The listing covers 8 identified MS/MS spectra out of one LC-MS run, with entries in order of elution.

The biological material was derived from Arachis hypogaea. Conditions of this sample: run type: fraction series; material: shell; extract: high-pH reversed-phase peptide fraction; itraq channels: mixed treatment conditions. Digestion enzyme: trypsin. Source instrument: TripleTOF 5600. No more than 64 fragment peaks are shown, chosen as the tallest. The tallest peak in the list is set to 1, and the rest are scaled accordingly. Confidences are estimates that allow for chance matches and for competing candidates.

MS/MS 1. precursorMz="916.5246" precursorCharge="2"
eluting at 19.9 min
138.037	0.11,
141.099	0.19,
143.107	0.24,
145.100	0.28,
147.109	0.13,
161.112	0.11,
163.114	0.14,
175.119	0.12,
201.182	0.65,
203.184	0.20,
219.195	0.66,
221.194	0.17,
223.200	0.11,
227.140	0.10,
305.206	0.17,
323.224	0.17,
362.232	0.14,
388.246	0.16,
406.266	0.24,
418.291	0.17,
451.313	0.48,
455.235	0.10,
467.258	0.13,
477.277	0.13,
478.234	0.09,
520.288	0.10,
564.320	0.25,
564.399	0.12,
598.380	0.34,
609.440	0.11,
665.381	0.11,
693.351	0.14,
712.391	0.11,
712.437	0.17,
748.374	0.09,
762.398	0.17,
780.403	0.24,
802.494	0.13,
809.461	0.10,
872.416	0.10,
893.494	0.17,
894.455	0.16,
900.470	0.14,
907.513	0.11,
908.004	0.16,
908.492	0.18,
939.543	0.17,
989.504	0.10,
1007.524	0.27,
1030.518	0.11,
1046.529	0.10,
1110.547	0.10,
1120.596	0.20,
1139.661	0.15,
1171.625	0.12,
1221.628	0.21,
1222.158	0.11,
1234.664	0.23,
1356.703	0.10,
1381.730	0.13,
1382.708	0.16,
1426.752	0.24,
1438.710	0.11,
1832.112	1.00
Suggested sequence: [iTRAQ8plex]-TASESLNINFK[iTRAQ8plex] (secure, 99%)
Fragment ions: 451.313 y1; 598.380 y2; 1007.524 b7; 564.320 b3; 1426.752 y10; 406.266 b1; 780.403 b5; 1234.664 b9; 1120.596 b8; 712.437 y3; 893.494 b6; 939.543 y5; 762.398 b5-H2O; 908.004 precursor-NH3^2; 1139.661 y7; 1381.730 b10; 907.513 precursor-H2O^2; 989.504 b7-H2O

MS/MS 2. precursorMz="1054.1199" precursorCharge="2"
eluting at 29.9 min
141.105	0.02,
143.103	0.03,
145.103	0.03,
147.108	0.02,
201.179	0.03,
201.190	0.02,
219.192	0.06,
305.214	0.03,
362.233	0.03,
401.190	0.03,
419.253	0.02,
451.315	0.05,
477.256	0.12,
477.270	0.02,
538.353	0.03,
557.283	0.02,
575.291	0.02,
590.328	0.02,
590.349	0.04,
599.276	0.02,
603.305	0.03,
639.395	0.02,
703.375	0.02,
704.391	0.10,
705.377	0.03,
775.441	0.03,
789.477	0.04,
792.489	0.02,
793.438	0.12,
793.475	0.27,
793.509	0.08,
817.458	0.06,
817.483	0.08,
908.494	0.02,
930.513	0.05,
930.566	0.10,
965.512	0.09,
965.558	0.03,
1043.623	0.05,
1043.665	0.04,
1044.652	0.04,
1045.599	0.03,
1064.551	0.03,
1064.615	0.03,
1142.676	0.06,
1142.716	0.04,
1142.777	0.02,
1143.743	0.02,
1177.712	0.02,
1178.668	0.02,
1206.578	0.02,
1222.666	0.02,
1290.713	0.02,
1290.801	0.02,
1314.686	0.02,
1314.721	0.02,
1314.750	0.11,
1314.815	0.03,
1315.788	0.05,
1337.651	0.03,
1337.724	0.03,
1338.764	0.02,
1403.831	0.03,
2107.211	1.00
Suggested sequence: [iTRAQ8plex]-GDINILLVGDPGTSK[iTRAQ8plex] (secure, 99%)
Fragment ions: 2107.211 precursor; 793.475 y5; 477.256 b2; 1314.750 b10; 930.566 b6; 704.391 b4; 965.512 y7; 817.483 b5; 451.315 y1; 1043.623 b7; 1142.716 b8; 789.477 a5; 590.349 b3; 1045.599 precursor-NH3^2; 1403.831 y11; 538.353 y2; 305.214 intact tag; 362.233 b1; 639.395 y3; 908.494 y6

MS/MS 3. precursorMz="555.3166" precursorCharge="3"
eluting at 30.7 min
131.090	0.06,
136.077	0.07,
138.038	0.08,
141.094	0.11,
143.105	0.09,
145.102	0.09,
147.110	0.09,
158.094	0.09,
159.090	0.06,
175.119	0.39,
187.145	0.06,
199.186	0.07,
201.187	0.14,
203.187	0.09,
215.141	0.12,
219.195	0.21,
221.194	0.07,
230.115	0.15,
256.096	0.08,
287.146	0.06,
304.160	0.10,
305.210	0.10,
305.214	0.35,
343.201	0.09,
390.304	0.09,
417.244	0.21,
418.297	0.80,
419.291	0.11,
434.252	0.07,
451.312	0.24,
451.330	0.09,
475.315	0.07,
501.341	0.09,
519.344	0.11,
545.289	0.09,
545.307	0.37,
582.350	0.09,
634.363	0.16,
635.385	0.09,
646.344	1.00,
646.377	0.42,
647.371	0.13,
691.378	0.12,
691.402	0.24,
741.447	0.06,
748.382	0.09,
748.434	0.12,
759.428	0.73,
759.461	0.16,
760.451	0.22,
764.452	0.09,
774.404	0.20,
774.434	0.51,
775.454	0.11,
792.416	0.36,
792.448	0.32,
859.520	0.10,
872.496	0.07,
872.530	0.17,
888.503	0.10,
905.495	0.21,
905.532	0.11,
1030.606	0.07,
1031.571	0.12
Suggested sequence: [iTRAQ8plex]-ITDGTLLTQIER (secure, 99%)
Fragment ions: 646.344 y5; 418.297 b1; 759.428 y6; 774.434 b5-H2O; 175.119 y1; 545.307 y4; 305.214 intact tag; 792.448 b5; 691.402 b4; 417.244 y3; 872.530 y7; 634.363 b3; 230.115 TQ internal; 905.532 b6; 519.344 b2; 304.160 y2; 501.341 b2-H2O; 390.304 a1; 158.094 y1-NH3; 1030.606 y9

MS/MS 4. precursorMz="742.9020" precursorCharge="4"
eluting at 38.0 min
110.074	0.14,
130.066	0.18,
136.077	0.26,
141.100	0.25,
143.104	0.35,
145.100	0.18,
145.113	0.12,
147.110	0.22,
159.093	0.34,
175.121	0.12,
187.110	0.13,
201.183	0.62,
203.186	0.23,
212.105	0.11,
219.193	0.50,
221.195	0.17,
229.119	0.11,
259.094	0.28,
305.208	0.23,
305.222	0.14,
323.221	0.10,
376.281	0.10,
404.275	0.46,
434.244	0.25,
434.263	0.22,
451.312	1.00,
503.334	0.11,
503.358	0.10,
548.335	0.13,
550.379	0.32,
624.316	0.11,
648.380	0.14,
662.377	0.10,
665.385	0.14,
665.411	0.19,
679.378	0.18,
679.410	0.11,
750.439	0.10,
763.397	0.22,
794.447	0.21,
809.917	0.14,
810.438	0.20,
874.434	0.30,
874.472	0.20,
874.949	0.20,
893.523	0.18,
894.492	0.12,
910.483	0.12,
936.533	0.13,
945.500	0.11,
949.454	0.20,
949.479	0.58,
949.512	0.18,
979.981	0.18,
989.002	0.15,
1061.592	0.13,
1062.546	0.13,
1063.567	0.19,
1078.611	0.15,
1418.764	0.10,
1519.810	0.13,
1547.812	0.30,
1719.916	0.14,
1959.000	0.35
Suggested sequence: [iTRAQ8plex]-VVQQYRPGWEAEAASVVEDVK[iTRAQ8plex] (secure, 99%)
Fragment ions: 451.312 y1; 404.275 b1; 1959.000 b15-H2O; 159.093 Imm-W; 550.379 y2; 1547.812 b10; 136.077 Imm-Y; 305.208 intact tag; 794.447 y4; 874.472 b12^2; 665.411 y3; 893.523 y5; 979.981 b15-H2O^2; 989.002 b15^2; 1078.611 b6; 809.917 b11^2; 648.380 y3-NH3; 1061.592 b6-NH3; 1519.810 a10; 945.500 b14^2; 503.358 b2; 1418.764 b9; 376.281 a1

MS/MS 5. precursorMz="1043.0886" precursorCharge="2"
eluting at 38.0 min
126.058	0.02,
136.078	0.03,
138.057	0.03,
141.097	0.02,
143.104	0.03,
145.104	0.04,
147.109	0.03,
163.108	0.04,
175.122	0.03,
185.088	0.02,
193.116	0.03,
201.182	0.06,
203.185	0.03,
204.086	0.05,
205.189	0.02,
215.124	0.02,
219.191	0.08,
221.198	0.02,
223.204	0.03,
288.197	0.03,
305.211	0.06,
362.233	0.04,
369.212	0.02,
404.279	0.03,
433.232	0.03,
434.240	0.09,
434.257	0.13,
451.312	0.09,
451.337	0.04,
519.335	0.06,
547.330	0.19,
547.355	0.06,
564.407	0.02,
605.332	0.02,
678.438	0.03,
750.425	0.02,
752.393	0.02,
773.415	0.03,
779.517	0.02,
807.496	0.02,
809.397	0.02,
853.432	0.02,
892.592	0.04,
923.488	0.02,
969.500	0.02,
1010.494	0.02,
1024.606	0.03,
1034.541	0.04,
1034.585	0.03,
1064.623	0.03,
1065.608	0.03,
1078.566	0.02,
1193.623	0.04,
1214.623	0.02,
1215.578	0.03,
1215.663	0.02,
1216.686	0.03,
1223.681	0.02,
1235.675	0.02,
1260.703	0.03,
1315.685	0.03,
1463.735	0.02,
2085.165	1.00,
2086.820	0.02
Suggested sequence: [iTRAQ8plex]-ELPETFGDLTNLK[iTRAQ8plex] (secure, 99%)
Fragment ions: 2085.165 precursor; 547.330 b2; 434.257 b1; 451.312 y1; 519.335 a2; 305.211 intact tag; 892.592 y5; 1193.623 b8; 1064.623 y7; 678.438 y3; 1034.585 precursor-NH3^2; 564.407 y2; 1078.566 b7

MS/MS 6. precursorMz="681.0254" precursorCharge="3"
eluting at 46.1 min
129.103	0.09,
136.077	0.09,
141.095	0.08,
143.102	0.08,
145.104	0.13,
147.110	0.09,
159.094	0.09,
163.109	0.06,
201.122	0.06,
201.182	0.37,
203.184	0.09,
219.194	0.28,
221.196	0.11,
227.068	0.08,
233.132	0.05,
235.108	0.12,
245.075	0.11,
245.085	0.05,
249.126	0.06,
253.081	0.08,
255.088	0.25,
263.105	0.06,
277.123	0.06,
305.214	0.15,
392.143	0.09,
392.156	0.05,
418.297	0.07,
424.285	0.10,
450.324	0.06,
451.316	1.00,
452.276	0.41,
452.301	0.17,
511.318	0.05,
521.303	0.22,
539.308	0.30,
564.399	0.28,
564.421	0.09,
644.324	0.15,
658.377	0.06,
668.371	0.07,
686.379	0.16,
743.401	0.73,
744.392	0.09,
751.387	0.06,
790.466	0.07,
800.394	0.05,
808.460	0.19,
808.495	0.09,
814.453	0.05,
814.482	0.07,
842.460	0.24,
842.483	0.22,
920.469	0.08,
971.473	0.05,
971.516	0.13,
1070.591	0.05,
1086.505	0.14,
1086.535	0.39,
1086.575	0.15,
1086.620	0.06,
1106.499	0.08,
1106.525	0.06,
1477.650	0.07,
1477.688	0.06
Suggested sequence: [iTRAQ8plex]-FSFGVEDFEDLK[iTRAQ8plex] (secure, 99%)
Fragment ions: 451.316 y1; 743.401 b4; 452.276 b1; 1086.535 b7; 539.308 b2; 564.399 y2; 842.460 b5; 521.303 b2-H2O; 808.460 y4; 686.379 b3; 305.214 intact tag; 971.516 b6; 235.108 SF internal; 245.075 ED internal; 424.285 a1; 392.143 EDF internal; 790.466 y4-H2O; 668.371 b3-H2O; 1477.688 b10; 658.377 a3; 511.318 a2

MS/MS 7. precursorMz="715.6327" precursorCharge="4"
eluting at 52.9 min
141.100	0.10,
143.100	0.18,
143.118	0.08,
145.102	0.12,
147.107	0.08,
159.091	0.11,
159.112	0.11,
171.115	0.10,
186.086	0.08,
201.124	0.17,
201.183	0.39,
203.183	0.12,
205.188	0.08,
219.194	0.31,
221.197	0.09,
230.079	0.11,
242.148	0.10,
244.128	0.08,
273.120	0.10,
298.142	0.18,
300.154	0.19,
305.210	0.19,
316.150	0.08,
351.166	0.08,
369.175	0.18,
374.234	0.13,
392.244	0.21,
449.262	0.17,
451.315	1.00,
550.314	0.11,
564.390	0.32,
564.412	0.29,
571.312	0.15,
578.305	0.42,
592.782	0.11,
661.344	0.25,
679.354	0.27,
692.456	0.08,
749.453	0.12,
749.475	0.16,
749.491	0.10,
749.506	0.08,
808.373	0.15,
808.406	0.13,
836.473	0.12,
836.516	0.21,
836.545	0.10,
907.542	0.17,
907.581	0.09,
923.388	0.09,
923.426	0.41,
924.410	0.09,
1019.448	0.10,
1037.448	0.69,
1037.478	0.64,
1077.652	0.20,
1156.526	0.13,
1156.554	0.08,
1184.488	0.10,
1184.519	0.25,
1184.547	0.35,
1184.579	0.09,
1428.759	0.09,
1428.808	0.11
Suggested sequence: [iTRAQ8plex]-SGETEDNFIADLSVGLASGQIK[iTRAQ8plex] (secure, 99%)
Fragment ions: 451.315 y1; 1037.478 b7; 578.305 b3; 923.426 b6; 1184.547 b8; 564.412 y2; 679.354 b4; 661.344 b4-H2O; 836.516 y5; 392.244 b1; 1077.652 y8; 305.210 intact tag; 300.154 IAD internal; 449.262 b2; 907.542 y6; 201.124 LS internal; 749.475 y4; 571.312 y19^4; 808.406 b5; 550.314 a3; 230.079 DN internal; 242.148 QI internal; 1019.448 b7-H2O; 273.120 SGQ internal; 186.086 GQ internal; 692.456 y3; 244.128 SVG internal; 316.150 DLS internal

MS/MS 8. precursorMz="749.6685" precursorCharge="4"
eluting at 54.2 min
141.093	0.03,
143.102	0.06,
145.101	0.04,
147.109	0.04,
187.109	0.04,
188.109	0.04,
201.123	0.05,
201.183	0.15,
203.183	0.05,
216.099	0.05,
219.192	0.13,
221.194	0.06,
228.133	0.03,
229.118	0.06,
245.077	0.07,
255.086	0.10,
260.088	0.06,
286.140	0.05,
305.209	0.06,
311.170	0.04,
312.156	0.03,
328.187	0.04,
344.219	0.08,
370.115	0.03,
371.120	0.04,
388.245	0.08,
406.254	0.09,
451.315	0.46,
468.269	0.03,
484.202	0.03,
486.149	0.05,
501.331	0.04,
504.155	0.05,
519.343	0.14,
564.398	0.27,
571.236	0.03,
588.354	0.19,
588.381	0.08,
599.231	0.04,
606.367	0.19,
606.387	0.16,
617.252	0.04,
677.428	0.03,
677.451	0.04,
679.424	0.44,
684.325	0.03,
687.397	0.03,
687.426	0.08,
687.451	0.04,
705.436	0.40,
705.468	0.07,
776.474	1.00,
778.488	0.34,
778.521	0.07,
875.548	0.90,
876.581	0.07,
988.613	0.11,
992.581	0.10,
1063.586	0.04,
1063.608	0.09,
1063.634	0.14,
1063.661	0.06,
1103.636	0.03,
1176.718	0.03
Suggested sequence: [iTRAQ8plex]-TLSVAVINESGDINTIADVVDLK[iTRAQ8plex] at M+1 (probable, 90%)
Fragment ions: 776.474 b5; 875.548 b6; 451.315 y1; 679.424 y3; 705.436 b4; 778.488 y4; 564.398 y2; 588.354 b3-H2O; 606.367 b3; 1063.634 y7; 519.343 b2; 988.613 b7; 992.581 y6; 406.254 b1; 687.426 b4-H2O; 260.088 SGD internal; 229.118 DI internal; 305.209 intact tag; 201.123 LS internal; 286.140 GDI internal; 501.331 b2-H2O; 228.133 IN internal; 687.397 y10-H2O^2; 1176.718 y8